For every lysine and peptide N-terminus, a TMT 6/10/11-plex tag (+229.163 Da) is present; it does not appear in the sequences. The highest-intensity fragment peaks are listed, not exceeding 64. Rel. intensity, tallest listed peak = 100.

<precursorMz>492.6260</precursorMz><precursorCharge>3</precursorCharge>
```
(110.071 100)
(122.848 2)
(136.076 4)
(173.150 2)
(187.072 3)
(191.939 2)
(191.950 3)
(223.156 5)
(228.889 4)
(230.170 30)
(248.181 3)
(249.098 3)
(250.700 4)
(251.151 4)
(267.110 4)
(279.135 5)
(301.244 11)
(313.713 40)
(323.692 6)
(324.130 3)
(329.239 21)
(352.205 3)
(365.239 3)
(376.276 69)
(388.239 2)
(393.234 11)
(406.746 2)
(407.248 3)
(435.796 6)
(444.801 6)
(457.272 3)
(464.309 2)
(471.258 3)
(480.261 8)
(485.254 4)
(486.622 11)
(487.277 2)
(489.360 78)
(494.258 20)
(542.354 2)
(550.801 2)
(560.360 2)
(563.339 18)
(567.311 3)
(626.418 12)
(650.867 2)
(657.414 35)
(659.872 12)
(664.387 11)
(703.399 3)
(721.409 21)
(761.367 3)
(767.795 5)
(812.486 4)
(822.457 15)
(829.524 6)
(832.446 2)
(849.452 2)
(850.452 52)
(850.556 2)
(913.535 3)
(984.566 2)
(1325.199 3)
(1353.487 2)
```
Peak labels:
110.071 → immonium H
136.076 → immonium Y
187.072 → internal-GE
223.156 → internal-HL-CO
230.170 → tag ion
249.098 → internal-EH-H2O
251.151 → internal-HL
267.110 → internal-EH
313.713 → y3++
324.130 → internal-GEH
365.239 → a1
376.276 → y1
393.234 → b1
406.746 → y5++
457.272 → y6++
464.309 → a2
485.254 → b7-H2O++
486.622 → parent-H2O+++
489.360 → y2
494.258 → b7++
550.801 → b8++
563.339 → b3
626.418 → y3
664.387 → b4
703.399 → b5-H2O
721.409 → b5
812.486 → y5
822.457 → a6
832.446 → b6-H2O
850.452 → b6
913.535 → y6
984.566 → y7
Suggested sequence: YVATGEHLK [near certain, 99%]
PTMs: only the fixed ones; Chemical formula: C62[13C]8H112N14[15N]2O18; Calculated monoisotopic mass: 1474.8550 Da; Matched intensity: 75%; Bond coverage: 8 of 8; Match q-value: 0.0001; Precursor neutral mass: 1474.856 Da; Order taken from the database: none

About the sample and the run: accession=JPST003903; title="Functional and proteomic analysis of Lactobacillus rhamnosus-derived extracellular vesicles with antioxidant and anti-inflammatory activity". This one is from Lacticaseibacillus rhamnosus. Recorded for this sample: strain: BS-Pro-8 (KCTC 15876BP); material: bacterial vesicles (extracellular vesicles and cell-derived vesicles, pooled); method: TMT 6-plex, nano-LC C18, Orbitrap Exploris 480; tmt channels: extracellular vesicles and cell-derived vesicles. Protein cleavage by trypsin. The spectra were recorded with HCD fragmentation.